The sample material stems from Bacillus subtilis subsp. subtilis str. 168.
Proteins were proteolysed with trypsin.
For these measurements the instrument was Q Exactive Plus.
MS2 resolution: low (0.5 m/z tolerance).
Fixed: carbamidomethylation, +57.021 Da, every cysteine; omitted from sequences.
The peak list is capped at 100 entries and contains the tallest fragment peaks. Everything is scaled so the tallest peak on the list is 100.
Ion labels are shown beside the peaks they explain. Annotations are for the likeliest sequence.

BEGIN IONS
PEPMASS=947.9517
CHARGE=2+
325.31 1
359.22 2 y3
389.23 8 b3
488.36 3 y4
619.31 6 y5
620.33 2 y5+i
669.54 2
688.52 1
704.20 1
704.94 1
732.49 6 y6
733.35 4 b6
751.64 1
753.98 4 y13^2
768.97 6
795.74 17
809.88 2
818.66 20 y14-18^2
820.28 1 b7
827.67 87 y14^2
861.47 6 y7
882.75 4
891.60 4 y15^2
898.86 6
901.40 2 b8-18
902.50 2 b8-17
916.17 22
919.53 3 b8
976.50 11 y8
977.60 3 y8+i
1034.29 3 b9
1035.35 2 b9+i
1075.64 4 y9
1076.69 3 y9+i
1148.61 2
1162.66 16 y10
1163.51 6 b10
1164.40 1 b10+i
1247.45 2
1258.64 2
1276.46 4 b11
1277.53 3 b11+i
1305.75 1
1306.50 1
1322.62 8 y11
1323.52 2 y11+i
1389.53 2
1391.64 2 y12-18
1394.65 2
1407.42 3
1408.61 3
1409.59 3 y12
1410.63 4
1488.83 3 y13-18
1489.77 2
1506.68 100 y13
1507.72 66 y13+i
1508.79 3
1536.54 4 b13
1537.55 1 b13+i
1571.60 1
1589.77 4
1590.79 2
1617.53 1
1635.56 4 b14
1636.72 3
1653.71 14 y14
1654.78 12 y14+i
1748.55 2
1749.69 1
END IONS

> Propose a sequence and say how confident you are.
1. IQM(+15.99)PSCSVDELMEVIK - 0.99

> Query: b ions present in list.
b3, b6, b7, b8, b9, b10, b11, b13 and b14.

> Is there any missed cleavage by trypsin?
Zero.